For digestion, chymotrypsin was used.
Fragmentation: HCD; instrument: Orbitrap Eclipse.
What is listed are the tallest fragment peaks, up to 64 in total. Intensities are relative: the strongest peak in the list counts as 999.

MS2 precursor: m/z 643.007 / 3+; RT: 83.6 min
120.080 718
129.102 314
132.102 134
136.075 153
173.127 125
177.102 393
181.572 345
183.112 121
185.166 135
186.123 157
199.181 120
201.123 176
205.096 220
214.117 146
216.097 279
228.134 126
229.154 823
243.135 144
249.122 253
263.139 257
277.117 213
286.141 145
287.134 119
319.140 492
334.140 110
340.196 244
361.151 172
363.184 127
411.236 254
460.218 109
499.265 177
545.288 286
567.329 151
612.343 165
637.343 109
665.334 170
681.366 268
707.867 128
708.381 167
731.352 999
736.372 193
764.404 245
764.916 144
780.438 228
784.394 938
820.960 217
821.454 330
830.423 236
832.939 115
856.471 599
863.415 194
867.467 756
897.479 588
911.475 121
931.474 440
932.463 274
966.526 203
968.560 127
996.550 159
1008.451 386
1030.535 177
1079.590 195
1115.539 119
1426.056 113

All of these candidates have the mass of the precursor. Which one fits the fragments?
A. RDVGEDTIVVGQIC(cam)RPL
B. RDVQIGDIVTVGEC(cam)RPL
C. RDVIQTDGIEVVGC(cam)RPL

B (RDVQIGDIVTVGEC(cam)RPL).

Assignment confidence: secure
Marked peaks: 132.10 (y1) | 229.15 (y2) | 545.29 (y4) | 731.35 (y6) | 830.42 (y7) | 931.47 (y8) | 1030.54 (y9) | 499.27 (b4) | 612.34 (b5) | 784.39 (b7) | 897.48 (b8) | 996.55 (b9) | 177.10 (b3-18^2) | 1079.59 (b10-18) | 968.56 (a9) | 637.34 (p-17^3) | 286.14 (int. IGD)